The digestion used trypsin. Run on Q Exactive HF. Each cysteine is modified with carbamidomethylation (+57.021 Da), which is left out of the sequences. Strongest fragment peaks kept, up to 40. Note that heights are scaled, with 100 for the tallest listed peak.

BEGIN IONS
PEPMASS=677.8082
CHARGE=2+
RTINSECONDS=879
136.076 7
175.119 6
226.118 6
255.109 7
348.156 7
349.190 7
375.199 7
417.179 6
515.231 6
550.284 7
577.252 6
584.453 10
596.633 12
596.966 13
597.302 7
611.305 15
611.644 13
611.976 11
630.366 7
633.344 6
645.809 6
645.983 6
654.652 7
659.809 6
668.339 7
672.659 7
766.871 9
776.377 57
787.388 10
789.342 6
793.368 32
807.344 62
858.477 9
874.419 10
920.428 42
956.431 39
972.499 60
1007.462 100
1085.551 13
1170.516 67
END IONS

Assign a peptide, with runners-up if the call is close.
{"SPYSIETSDAER": 0.99}

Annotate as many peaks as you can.
136.076,imm. Y
175.119,y1
348.156,b3
375.199,y3
417.179,b4-H2O
577.252,y5
789.342,y7-H2O
807.344,y7
920.428,y8
1007.462,y9
1170.516,y10